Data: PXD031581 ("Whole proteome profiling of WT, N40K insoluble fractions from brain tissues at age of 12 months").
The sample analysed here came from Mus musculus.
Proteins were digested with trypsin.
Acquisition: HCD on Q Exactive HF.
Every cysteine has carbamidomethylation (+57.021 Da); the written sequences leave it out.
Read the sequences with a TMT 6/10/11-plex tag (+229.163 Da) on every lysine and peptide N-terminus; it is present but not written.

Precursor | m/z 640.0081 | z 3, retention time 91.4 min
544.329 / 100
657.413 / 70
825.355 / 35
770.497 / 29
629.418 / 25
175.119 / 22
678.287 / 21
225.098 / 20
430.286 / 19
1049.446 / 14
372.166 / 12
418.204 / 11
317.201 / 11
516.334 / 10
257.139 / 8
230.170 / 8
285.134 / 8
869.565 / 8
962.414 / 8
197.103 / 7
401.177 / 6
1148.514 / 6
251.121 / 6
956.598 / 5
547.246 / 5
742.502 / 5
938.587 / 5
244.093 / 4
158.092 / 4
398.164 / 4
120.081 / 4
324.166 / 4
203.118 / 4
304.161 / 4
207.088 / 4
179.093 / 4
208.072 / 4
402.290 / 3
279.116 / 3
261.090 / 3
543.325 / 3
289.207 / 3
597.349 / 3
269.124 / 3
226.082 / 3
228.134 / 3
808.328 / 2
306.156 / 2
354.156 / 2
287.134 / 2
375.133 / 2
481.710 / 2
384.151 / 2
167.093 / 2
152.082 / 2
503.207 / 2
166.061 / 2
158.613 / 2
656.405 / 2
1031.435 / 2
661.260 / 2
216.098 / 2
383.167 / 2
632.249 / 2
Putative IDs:
* SLNLLVSHFMENER: 0.99
Modified residues: only the fixed ones; Chemical formula: C81[13C]4H137N22[15N]O25S; Calculated monoisotopic mass: 1916.9981 Da; Share of listed intensity explained: 94%; Bond coverage: 13 of 13; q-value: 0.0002; Protein match: Ephexin-1 (Ngef, Q8CHT1); Neutral mass: 1917.002 Da
Fragment ions:
544.329 / 100 b3
657.413 / 70 b4
825.355 / 35 y6
770.497 / 29 b5
629.418 / 25 a4
175.119 / 22 y1
678.287 / 21 y5
225.098 / 20 int SH
430.286 / 19 b2
1049.446 / 14 y8
372.166 / 12 int SHF
418.204 / 11 y3
317.201 / 11 b1
516.334 / 10 a3
257.139 / 8 int HF-CO
230.170 / 8 tag ion
285.134 / 8 int HF
869.565 / 8 b6
962.414 / 8 y7
197.103 / 7 int SH-CO
401.177 / 6 y3-NH3
1148.514 / 6 y9
251.121 / 6 int FM-CO
956.598 / 5 b7
547.246 / 5 y4
742.502 / 5 a5
938.587 / 5 b7-H2O
244.093 / 4 int EN
158.092 / 4 y1-NH3
398.164 / 4 unassigned
120.081 / 4 imm F
324.166 / 4 int VSH
203.118 / 4 unassigned
304.161 / 4 y2
207.088 / 4 int SH-H2O
179.093 / 4 unassigned
208.072 / 4 unassigned
402.290 / 3 a2
279.116 / 3 int FM
261.090 / 3 int ME
543.325 / 3 unassigned
289.207 / 3 a1
597.349 / 3 unassigned
269.124 / 3 unassigned
226.082 / 3 int EN-H2O
228.134 / 3 int LN
808.328 / 2 y6-NH3
306.156 / 2 int VSH-H2O
354.156 / 2 int SHF-H2O
287.134 / 2 y2-NH3
375.133 / 2 int MEN
481.710 / 2 y7(2+)
384.151 / 2 unassigned
167.093 / 2 unassigned
152.082 / 2 unassigned
503.207 / 2 int SHFM
166.061 / 2 unassigned
158.613 / 2 unassigned
656.405 / 2 unassigned
1031.435 / 2 y8-H2O
661.260 / 2 y5-NH3
216.098 / 2 int EN-CO
383.167 / 2 unassigned
632.249 / 2 unassigned